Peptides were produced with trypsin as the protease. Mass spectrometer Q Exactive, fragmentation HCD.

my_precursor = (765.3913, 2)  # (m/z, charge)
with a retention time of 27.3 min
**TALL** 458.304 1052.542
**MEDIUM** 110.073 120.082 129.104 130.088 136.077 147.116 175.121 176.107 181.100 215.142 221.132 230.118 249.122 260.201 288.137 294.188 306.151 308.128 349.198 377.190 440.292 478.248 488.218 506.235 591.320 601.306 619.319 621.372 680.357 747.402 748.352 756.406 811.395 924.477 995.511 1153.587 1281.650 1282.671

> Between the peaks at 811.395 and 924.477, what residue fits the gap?
Here the gap is 113.082, a match for leucine or isoleucine (L/I) with its residue mass of 113.084.

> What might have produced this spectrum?
FTGATGAIMTTETTK
Match probability: 99%
Close rivals: n/a

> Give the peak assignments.
120.082 imm. F, 129.104 y1-H2O, 130.088 y1-NH3, 147.116 y1, 221.132 a2, 249.122 b2, 288.137 b3-H2O, 306.151 b3, 377.190 b4, 478.248 y4, 680.357 y6, 811.395 y7, 924.477 y8, 995.511 y9, 1052.542 y10, 1153.587 y11, 1281.650 y13

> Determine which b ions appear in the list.
b2, b3 and b4.